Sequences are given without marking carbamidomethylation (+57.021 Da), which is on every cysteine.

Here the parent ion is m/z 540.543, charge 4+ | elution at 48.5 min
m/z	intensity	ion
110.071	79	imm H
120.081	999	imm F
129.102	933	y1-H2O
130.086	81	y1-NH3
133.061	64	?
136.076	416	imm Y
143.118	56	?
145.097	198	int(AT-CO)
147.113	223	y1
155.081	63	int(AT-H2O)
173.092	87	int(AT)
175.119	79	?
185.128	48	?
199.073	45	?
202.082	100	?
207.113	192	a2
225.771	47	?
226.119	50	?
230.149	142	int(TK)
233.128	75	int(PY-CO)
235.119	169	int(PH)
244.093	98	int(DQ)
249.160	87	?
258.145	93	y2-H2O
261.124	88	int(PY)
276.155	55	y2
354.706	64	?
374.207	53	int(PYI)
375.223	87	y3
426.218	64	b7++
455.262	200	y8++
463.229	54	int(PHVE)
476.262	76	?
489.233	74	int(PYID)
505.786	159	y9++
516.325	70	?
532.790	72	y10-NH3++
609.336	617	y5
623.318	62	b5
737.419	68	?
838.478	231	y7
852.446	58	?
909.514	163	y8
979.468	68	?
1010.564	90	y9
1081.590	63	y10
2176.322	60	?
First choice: FSKPYIDQVATATKPHVEK (99%)
Calculated monoisotopic mass: 2158.1423 Da
Backbone bonds with an ion: 10 of 18
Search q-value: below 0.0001
Measured neutral mass: 2158.143 Da
Order not shown by the fragments: F1-Y5, I6-D7, Q8-V9, T13-K14, P15-H16

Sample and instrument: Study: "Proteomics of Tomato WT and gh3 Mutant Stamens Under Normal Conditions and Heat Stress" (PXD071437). Material from Solanum lycopersicum was analysed. Proteomes of tomato Micro-Tom wild type and gh3 mutant stamens are compared. Stamens from 10 mm buds were sampled under normal conditions and after 5 days of heat stress. The design tests genotype and heat effects. Conditions of this sample: strain: Micro-Tom; material: stamens from 10 mm floral buds. The protein sample was treated with trypsin for digestion. For these measurements the instrument was Q Exactive.